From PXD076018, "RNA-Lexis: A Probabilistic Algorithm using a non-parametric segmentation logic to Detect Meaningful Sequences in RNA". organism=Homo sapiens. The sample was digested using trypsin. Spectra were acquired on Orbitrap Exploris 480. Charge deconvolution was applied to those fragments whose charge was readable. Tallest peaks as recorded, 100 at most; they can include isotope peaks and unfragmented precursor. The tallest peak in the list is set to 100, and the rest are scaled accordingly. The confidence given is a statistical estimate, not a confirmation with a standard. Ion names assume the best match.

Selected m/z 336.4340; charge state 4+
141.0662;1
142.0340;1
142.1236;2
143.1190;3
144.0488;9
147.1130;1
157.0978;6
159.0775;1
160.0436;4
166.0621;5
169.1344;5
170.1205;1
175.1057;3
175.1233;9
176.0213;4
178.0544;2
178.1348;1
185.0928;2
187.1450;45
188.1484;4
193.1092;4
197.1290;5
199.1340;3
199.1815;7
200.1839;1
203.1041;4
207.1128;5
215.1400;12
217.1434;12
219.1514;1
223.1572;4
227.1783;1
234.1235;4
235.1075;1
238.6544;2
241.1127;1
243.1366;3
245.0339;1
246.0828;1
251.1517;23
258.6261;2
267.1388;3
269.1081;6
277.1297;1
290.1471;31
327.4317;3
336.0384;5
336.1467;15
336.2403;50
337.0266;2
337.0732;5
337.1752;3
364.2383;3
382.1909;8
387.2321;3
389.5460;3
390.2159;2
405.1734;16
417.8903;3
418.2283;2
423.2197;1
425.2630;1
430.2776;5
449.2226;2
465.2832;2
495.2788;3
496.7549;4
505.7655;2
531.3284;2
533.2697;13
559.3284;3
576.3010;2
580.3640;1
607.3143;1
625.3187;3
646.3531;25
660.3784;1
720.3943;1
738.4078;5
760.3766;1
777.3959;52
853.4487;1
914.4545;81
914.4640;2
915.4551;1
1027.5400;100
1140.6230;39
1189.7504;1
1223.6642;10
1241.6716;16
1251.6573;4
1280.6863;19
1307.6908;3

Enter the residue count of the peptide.
Length: 11 residues.

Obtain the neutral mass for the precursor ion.
1341.707 Da = 4 × (m/z − 1.00728).

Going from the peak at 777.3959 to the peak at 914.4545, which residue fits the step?
The difference is 137.0586, which corresponds to histidine (H), residue mass 137.0589.

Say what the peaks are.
{"175.11": "a2+", "185.09": "b2-H2O+", "187.15": "internal TL-CO", "188.15": "internal TL-CO iso1", "197.13": "internal TL-H2O", "199.18": "internal LL-CO", "200.18": "internal LL-CO iso1", "203.10": "b2+", "215.14": "internal TL", "223.16": "internal LH-CO", "227.18": "internal LL", "241.11": "internal HM-CO", "251.15": "internal LH", "258.63": "y4-NH3++", "267.14": "y4++", "269.11": "internal HM", "290.15": "y2+", "364.24": "internal LLH", "382.19": "internal LHM", "405.17": "y3+", "449.22": "y7-NH3++", "465.28": "internal TLLH", "495.28": "internal LLHM", "533.27": "y4+", "646.35": "y5+", "777.40": "y6+", "914.45": "y7+", "915.46": "y7+ iso1", "1027.54": "y8+", "1140.62": "y9+", "1223.66": "y10-H2O+", "1241.67": "y10+"}

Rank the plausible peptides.
TTLLHMLKDDR
Match confidence: very strong, 99%
Runners-up: none found